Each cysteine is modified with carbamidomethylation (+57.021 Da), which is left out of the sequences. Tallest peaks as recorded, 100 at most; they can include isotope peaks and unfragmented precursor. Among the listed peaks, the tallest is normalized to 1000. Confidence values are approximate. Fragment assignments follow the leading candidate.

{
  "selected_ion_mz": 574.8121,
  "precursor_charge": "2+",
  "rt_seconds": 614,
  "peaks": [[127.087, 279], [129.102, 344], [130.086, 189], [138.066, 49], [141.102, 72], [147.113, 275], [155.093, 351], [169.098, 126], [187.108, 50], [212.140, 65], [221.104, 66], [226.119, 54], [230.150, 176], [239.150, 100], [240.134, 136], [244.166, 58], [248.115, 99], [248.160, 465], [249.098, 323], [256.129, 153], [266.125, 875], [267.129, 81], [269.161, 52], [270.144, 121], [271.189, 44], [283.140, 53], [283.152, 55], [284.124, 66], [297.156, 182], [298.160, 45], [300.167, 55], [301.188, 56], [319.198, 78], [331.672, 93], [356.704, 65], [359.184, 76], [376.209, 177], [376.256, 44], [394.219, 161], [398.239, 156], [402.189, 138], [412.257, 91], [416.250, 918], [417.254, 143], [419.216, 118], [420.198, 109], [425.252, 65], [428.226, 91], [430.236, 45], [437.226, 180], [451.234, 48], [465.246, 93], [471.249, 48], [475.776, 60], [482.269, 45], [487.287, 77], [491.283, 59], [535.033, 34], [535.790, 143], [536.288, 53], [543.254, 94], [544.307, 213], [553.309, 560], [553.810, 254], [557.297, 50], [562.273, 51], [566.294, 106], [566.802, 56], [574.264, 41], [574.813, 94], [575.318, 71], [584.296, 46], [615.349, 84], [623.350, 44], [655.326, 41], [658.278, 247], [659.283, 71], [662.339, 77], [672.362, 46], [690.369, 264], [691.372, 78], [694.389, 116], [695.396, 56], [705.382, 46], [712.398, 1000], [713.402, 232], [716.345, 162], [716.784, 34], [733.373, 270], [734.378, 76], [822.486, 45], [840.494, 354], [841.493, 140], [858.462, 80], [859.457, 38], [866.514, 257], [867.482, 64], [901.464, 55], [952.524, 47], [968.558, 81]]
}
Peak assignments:
147.113 y1 +K
248.160 y2 +T
319.198 y3 +A
416.250 y4 +P
487.287 y5 +A
544.307 y6 +G
615.349 y7 +A
712.398 y8 +P
356.704 y8^2
840.494 y9 +K
968.558 y10 +Q
437.226 b3 +(carb)-HQK
662.339 b6 +PAG
331.672 b6^2
733.373 b7 +A
901.464 b9 +PA
451.234 b9^2
129.102 y1-H2O
130.086 y1-NH3
230.150 y2-H2O
301.188 y3-H2O
398.239 y4-H2O
694.389 y8-H2O
822.486 y9-H2O
475.776 y10-H2O^2
419.216 b3-H2O
420.198 b3-NH3
716.345 b7-NH3
705.382 a7
566.294 precursor-NH3^2
574.813 precursor^2
141.102 internal-PA-CO
169.098 internal-PA
226.119 internal-PAG
240.134 internal-APA
270.144 internal-PAT
297.156 internal-PAGA
425.252 internal-QKPA
465.246 internal-PAGAPA
298.160 internal-PAGA+i
417.254 y4+i
566.802 precursor-NH3^2+i
575.318 precursor^2+i
695.396 y8-H2O+i
713.402 y8+i
734.378 b7+i
841.493 y9+i
Possible sequences:
- (carb)-HQKPAGAPATK	0.95
PTMs: carbamylation on the N-terminus | Chemical formula: C49H81N17O15 | Monoisotopic mass: 1147.6098 Da | Precursor error: -0.1 ppm | Share of listed intensity explained: 55% | Cleavages seen: 10 of 10 | Protein match: Signal recognition particle subunit SRP72 (SRP72, O76094)

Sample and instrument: The sample is from Homo sapiens. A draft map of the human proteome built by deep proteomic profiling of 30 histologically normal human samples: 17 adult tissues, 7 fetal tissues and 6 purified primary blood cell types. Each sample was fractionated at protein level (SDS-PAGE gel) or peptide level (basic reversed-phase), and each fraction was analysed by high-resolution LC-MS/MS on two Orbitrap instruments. The sample: clinical group: histologically normal; time: adult; material: CD4+ T cells; extract: basic reversed-phase peptide fractionation; method: basic reversed-phase fractionation, LTQ Orbitrap Elite; fraction: 06. The protease used was trypsin. Fragment ions were generated by HCD.